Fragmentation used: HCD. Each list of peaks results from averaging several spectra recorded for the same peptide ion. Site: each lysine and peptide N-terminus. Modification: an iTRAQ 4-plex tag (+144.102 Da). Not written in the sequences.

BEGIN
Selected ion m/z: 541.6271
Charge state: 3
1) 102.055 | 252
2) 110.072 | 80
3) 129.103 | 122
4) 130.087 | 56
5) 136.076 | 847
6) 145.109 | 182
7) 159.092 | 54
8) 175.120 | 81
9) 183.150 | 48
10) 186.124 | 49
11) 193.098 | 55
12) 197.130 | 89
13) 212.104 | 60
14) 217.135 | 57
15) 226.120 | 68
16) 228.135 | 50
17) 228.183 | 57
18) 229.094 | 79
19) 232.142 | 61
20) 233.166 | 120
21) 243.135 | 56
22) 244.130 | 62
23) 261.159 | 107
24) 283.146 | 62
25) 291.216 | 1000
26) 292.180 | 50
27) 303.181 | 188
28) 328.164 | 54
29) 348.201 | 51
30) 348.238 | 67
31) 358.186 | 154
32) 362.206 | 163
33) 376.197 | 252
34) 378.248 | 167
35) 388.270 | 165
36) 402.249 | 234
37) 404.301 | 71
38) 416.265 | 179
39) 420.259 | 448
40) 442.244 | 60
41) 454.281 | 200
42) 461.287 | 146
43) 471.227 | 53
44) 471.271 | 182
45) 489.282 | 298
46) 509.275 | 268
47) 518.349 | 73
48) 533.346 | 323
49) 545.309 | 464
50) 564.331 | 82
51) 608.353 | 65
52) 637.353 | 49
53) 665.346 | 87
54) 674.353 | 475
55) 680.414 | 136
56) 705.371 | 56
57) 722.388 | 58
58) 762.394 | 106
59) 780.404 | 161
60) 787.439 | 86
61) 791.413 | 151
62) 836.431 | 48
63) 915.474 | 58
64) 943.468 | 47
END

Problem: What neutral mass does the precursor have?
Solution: Taking the proton mass 1.00728 off the m/z and then multiplying by 3 gives 1621.859 Da.

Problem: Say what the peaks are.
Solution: 291.216 is y1 | 420.259 is y2 | 533.346 is y3 | 680.414 is y4 | 232.142 is b1 | 376.197 is b3 | 489.282 is b4 | 780.404 is b7 | 943.468 is b8 | 402.249 is y2-18 | 442.244 is y6-17(2+) | 358.186 is b3-18 | 471.271 is b4-18 | 705.371 is b6-18 | 762.394 is b7-18 | 348.201 is a3 | 461.287 is a4 | 915.474 is a8 | 233.166 is int IF-28 | 243.135 is int LE | 261.159 is int IF | 102.055 is immonium E | 136.076 is immonium Y | 145.109 is tag ion

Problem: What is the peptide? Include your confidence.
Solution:
1. SGSIFSGYFLEK - 99%